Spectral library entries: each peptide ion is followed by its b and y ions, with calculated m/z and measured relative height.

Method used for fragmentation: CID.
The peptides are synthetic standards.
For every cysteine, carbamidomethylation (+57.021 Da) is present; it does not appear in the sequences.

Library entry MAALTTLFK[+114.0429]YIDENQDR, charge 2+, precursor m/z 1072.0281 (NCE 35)
(387.206 3) b4
(418.204 6) y3
(488.254 3) b5
(526.736 3) y8^2
(532.247 25) y4
(546.299 3) b9^2
(589.301 5) b6
(647.805 5) y9^2
(661.290 46) y5
(684.373 13) b11^2
(702.385 7) b7
(721.339 3) y10^2
(741.887 1) b12^2
(776.317 85) y6
(777.881 4) y11^2
(806.408 1) b13^2
(828.405 6) y12^2
(849.454 8) b8
(863.429 1) b14^2
(878.929 17) y13^2
(889.401 51) y7
(927.459 3) b15^2
(935.471 13) y14^2
(970.989 16) y15^2
(984.972 1) b16^2
(1006.508 6) y16^2
(1052.464 94) y8
(1091.592 20) b9
(1254.655 15) b10
(1294.602 71) y9
(1367.739 33) b11
(1441.671 100) y10
(1482.766 24) b12
(1554.755 28) y11
(1611.809 11) b13
(1655.802 24) y12
(1725.852 3) b14
(1756.850 15) y13
(1853.910 3) b15
(1968.937 6) b16

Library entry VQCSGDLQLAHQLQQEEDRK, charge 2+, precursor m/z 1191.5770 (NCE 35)
(388.165 4) b3
(418.241 10) y3
(475.197 2) b4
(532.218 4) b5
(547.283 11) y4
(605.288 1) b11^2
(647.245 18) b6
(655.826 2) y10^2
(669.317 1) b12^2
(676.326 15) y5
(691.345 5) y11^2
(725.859 2) b13^2
(747.887 2) y12^2
(760.329 6) b7
(789.888 2) b14^2
(804.385 38) y6
(811.916 2) y13^2
(853.918 5) b15^2
(868.458 73) y14^2
(888.388 7) b8
(918.439 9) b16^2
(925.971 13) y15^2
(932.443 25) y7
(954.482 19) y16^2
(982.960 3) b17^2
(997.998 19) y17^2
(1001.472 16) b9
(1040.474 1) b18^2
(1045.527 63) y8
(1072.509 16) b10
(1078.013 53) y18^2
(1118.524 52) b19^2
(1173.586 100) y9
(1209.568 30) b11
(1310.645 98) y10
(1337.627 36) b12
(1381.682 70) y11
(1450.711 29) b13
(1494.766 39) y12
(1578.769 20) b14
(1622.824 17) y13
(1706.828 8) b15
(1735.909 41) y14
(1835.870 11) b16
(1850.936 2) y15
(1907.957 2) y16
(1964.913 8) b17
(1994.989 3) y17

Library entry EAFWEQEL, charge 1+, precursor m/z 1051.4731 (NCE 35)
(389.203 5) y3
(518.246 4) y4
(534.235 7) b4
(663.277 17) b5
(704.325 16) y5
(791.336 29) b6
(851.393 14) y6
(920.378 100) b7
(922.430 2) y7

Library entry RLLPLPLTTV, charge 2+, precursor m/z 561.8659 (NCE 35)
(219.134 20) y2
(320.182 20) y3
(383.277 34) b3
(402.279 6) b7^2
(452.803 23) b8^2
(480.329 9) b4
(503.326 29) b9^2
(530.318 100) y5
(593.413 97) b5
(740.455 31) y7
(803.550 49) b7
(904.598 51) b8
(1005.646 6) b9

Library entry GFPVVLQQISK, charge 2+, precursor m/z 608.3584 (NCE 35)
(234.145 3) y2
(302.150 1) b3
(347.229 2) y3
(401.218 2) b4
(475.287 4) y4
(500.287 6) b5
(506.314 100) y9^2
(716.430 9) y6
(741.429 3) b7
(815.499 8) y7
(869.488 2) b8
(914.567 2) y8
(982.572 8) b9
(1011.620 5) y9
(1069.604 4) b10

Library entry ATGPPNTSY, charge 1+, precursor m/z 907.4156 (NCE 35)
(538.262 8) b6
(581.257 8) y5
(639.310 17) b7
(678.309 95) y6
(726.342 21) b8
(735.331 100) y7
(836.378 6) y8

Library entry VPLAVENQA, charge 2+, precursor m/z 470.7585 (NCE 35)
(197.128 2) b2
(218.114 5) y2
(310.213 10) b3
(332.156 19) y3
(381.250 24) b4
(461.199 100) y4
(480.318 98) b5
(560.267 7) y5
(609.361 38) b6
(631.305 5) y6
(723.404 19) b7
(851.462 43) b8

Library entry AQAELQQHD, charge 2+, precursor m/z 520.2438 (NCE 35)
(200.103 36) b2
(271.104 22) y2
(399.162 10) y3
(400.183 13) b4
(420.696 4) y7^2
(453.725 14) b8^2
(484.725 6) y8^2
(513.267 10) b5
(527.221 7) y4
(640.305 24) y5
(641.325 16) b6
(769.348 34) y6
(840.385 100) y7

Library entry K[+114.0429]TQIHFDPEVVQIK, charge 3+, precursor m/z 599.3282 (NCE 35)
(260.197 2) y2
(344.193 3) b2
(361.701 12) b5^2
(388.255 2) y3
(406.747 54) y7^2
(435.235 6) b6^2
(464.261 10) y8^2
(472.251 3) b3
(487.324 7) y4
(492.749 100) b7^2
(537.795 1) y9^2
(541.275 4) b8^2
(585.336 7) b4
(586.392 12) y5
(605.796 4) b9^2
(655.330 7) b10^2
(662.867 6) y11^2
(704.865 8) b11^2
(715.435 5) y6
(722.394 6) b5
(726.896 7) y12^2
(768.894 10) b12^2
(777.420 7) y13^2
(812.488 68) y7
(825.436 6) b13^2
(869.463 1) b6
(927.515 13) y8
(984.490 14) b7
(1074.583 6) y9

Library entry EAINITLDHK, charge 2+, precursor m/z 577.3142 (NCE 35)
(201.087 10) b2
(284.172 19) y2
(314.171 7) b3
(399.199 17) y3
(420.732 17) y7^2
(428.214 14) b4
(477.274 48) y8^2
(504.261 2) b9^2
(512.283 26) y4
(541.298 16) b5
(613.330 100) y5
(642.346 5) b6
(726.414 32) y6
(755.430 3) b7
(840.457 68) y7
(870.457 11) b8
(953.541 15) y8
(1007.516 12) b9